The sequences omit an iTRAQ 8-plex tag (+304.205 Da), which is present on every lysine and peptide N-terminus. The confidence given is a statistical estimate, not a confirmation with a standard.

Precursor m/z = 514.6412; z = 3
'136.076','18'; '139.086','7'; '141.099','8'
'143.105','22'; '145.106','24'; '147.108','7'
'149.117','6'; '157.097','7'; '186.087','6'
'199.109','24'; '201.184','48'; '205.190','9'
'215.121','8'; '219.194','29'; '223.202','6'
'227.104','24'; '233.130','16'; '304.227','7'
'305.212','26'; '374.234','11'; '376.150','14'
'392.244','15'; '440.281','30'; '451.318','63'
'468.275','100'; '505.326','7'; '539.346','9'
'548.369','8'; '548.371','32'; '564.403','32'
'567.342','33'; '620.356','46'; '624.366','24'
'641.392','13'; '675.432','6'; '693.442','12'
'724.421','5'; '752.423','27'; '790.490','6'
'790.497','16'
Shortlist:
1. YVGQPELK: 0.99
Mods: only the fixed ones
Precursor error: -3.7 ppm
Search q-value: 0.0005
Protein's organism: Thermococcus eurythermalis
Precursor neutral mass: 1540.902 Da
Stretches of unproven order: none
Assigned peaks: 468.28 -> b1 | 451.32 -> y1 | 567.34 -> b2 | 564.40 -> y2 | 440.28 -> a1 | 752.42 -> b4 | 305.21 -> tag ion | 199.11 -> PE-28 internal | 624.37 -> b3 | 227.10 -> PE internal | 136.08 -> imm. Y | 790.50 -> y4 | 693.44 -> y3 | 539.35 -> a2 | 157.10 -> VG internal | 186.09 -> GQ internal | 675.43 -> y3-18 | 724.42 -> a4

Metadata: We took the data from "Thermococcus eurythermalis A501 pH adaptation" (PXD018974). Organism(s): Thermococcus eurythermalis. Sample details: strain: A501; material: cells; medium: Thermococcales rich medium; time: mid-exponential phase; mixed conditions: pH 4, pH 7 (control), pH 9; genome: CP008887-CP008888. The digestion used trypsin. Tandem mass spectra were obtained on TripleTOF 5600.